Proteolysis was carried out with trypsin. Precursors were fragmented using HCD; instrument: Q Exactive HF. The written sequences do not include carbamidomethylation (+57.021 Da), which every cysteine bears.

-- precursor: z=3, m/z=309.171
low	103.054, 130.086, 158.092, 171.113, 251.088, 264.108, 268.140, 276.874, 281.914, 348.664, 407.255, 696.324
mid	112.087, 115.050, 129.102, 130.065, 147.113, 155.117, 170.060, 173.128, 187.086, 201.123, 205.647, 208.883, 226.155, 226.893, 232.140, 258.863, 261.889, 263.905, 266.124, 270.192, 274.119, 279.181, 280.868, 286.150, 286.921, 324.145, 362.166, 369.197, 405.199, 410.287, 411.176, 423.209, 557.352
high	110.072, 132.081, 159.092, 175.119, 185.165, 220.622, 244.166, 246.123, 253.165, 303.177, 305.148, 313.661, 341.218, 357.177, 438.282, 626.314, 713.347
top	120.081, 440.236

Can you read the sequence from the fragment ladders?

The precursor's neutral mass is 924.491 Da, given m/z 309.171 and charge 3+.

y ions: C-terminus first, starting mass water plus a proton (19.018):
y1 175.119: +156.101 = R
y2 303.177: +128.058 = Q
y3 440.236: +137.059 = H
y4 626.314: +186.078 = W
y5 713.347: +87.033 = S
MH+ - last y ion: 212.15 = a gap (could be L/I + V, in either order)

These steps get as far as [212.15 Da]SWHQR, leaving the gaps open.

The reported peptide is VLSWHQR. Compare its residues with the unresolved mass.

The gap of 212.15 is VL, calculated 212.152.
The whole peptide comes to 924.493 Da, against 924.491 measured.

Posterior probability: 99%
Annotation: y(1) (175.12) | y(2) (303.18) | y(3) (440.24) | y(3)^2 (220.62) | y(4) (626.31) | y(4)^2 (313.66) | y(5) (713.35) | y(5)^2 (357.18) | y(1)-17 (158.09) | y(2)-17 (286.15) | y(3)-17 (423.21) | y(4)-17^2 (305.15) | y(5)-17 (696.32) | y(5)-17^2 (348.66) | a(2) (185.17) | internal LS-28 (173.13) | internal LS (201.12) | internal SW-28 (246.12) | internal HQ (266.12) | internal SW (274.12) | internal WH (324.15) | internal SWH (411.18) | H immonium (110.07) | R-17 immonium (112.09) | W immonium (159.09)